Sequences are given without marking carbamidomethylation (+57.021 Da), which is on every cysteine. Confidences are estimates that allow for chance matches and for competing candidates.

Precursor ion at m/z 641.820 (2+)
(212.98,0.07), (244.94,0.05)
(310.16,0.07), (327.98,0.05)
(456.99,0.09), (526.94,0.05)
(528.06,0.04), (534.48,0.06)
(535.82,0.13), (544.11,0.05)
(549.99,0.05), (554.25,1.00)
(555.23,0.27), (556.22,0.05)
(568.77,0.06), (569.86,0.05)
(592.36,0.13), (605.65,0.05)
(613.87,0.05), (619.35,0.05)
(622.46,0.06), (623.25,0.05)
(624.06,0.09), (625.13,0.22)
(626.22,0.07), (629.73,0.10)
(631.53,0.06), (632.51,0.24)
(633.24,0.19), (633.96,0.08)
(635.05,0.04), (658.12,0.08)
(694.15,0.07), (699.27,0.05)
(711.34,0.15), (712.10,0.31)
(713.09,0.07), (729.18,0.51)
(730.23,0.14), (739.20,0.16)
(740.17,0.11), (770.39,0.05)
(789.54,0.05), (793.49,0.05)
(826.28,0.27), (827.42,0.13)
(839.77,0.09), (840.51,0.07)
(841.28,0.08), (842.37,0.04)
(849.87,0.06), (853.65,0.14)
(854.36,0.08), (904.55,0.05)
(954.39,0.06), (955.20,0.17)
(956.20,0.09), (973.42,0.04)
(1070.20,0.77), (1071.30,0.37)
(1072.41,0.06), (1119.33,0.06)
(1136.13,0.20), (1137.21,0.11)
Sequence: VLDESNAPFYK
Posterior probability: 0.99
Also possible: nothing close
Mods: none
Formula: C59H87N13O19
Monoisotopic mass: 1281.6241 Da
Explained intensity: 68%
Bonds covered: 8 of 10
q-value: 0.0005
Protein match: Acetyl-coenzyme A synthetase (acsA, B2U6V1)
Location: 64-74
Order taken from the database: E4-S5, P8-F9
Ion assignments:
  212.98 b2
  327.98 b3
  456.99 y3 or b4
  535.82 y9 2+
  544.11 b5
  554.25 y4
  555.23 y4 iso1
  592.36 y10 2+
  625.13 y5
  626.22 y5 iso1
  632.51 p-H2O 2+
  658.12 b6
  711.34 b7-H2O
  712.10 b7-NH3
  713.09 b7-NH3 iso1
  729.18 b7
  730.23 b7 iso1
  739.20 y6
  826.28 y7 or b8
  955.20 y8
  973.42 b9
  1070.20 y9
  1071.30 y9 iso1
  1119.33 b10-NH3
  1136.13 b10
  1137.21 b10 iso1

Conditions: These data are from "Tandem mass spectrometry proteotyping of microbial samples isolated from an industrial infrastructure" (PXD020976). Digest: trypsin. For these measurements the instrument was LTQ Orbitrap. Low-resolution MS/MS; allow 0.5 m/z on fragment masses.